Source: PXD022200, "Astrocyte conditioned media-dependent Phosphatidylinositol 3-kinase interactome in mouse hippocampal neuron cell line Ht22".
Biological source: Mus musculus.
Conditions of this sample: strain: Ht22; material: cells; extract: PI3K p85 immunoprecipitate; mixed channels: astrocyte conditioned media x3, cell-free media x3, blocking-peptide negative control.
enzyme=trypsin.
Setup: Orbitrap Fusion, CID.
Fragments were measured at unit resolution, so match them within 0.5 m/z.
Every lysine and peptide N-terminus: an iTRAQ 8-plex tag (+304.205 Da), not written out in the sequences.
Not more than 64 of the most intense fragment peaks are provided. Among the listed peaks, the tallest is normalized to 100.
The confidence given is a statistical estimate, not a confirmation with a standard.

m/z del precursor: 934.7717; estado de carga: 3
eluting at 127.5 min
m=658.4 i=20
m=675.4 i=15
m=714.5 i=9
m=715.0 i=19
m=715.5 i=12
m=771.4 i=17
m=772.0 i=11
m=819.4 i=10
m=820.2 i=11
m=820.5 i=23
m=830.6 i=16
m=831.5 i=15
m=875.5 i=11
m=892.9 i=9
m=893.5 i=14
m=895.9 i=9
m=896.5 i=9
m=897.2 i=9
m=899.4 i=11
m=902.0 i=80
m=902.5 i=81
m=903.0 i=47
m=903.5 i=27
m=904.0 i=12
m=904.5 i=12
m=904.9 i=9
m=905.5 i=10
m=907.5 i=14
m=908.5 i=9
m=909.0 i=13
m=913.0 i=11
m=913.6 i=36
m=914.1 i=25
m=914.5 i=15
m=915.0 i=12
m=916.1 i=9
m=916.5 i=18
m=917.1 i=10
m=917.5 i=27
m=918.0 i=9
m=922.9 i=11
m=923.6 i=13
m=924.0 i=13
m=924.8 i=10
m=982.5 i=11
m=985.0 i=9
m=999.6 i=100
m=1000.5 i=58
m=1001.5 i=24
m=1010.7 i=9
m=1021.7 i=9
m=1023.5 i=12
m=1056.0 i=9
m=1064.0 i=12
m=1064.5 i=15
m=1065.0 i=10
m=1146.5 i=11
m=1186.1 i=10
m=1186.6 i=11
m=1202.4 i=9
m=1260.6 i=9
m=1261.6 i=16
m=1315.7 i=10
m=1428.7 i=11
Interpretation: EQQN[Deamidated]AFYEILNM[Oxidation]PN[Deamidated]LNEEQR
Match confidence: 20%
Other possibilities: EQ[Deamidated]QNAFYEILNM[Oxidation]PN[Deamidated]LNEEQR (prob. 15%); EQQ[Deamidated]NAFYEILNM[Oxidation]PN[Deamidated]LNEEQR (prob. 10%); EQQN[Deamidated]AFYEILN[Deamidated]M[Oxidation]PNLNEEQR (prob. 10%)
The site of the modification is ambiguous.
Precursor neutral mass: 2801.293 Da
Peak annotations for the leading candidate:
m=658.4 i=20 "none"
m=675.4 i=15 "y5"
m=714.5 i=9 "none"
m=715.0 i=19 "none"
m=715.5 i=12 "none"
m=771.4 i=17 "b10++ or y6-NH3"
m=772.0 i=11 "none"
m=819.4 i=10 "none"
m=820.2 i=11 "none"
m=820.5 i=23 "none"
m=830.6 i=16 "none"
m=831.5 i=15 "none"
m=875.5 i=11 "none"
m=892.9 i=9 "none"
m=893.5 i=14 "none"
m=895.9 i=9 "none"
m=896.5 i=9 "none"
m=897.2 i=9 "none"
m=899.4 i=11 "none"
m=902.0 i=80 "b12++"
m=902.5 i=81 "none"
m=903.0 i=47 "none"
m=903.5 i=27 "y7"
m=904.0 i=12 "none"
m=904.5 i=12 "none"
m=904.9 i=9 "none"
m=905.5 i=10 "none"
m=907.5 i=14 "none"
m=908.5 i=9 "none"
m=909.0 i=13 "none"
m=913.0 i=11 "none"
m=913.6 i=36 "none"
m=914.1 i=25 "none"
m=914.5 i=15 "none"
m=915.0 i=12 "none"
m=916.1 i=9 "none"
m=916.5 i=18 "none"
m=917.1 i=10 "none"
m=917.5 i=27 "none"
m=918.0 i=9 "none"
m=922.9 i=11 "none"
m=923.6 i=13 "none"
m=924.0 i=13 "none"
m=924.8 i=10 "none"
m=982.5 i=11 "y8-H2O"
m=985.0 i=9 "none"
m=999.6 i=100 "y16++"
m=1000.5 i=58 "y8"
m=1001.5 i=24 "y8 13C"
m=1010.7 i=9 "none"
m=1021.7 i=9 "none"
m=1023.5 i=12 "b6"
m=1056.0 i=9 "none"
m=1064.0 i=12 "none"
m=1064.5 i=15 "b15++"
m=1065.0 i=10 "none"
m=1146.5 i=11 "none"
m=1186.1 i=10 "b17++"
m=1186.6 i=11 "b7"
m=1202.4 i=9 "none"
m=1260.6 i=9 "none"
m=1261.6 i=16 "y10"
m=1315.7 i=10 "b8"
m=1428.7 i=11 "b9"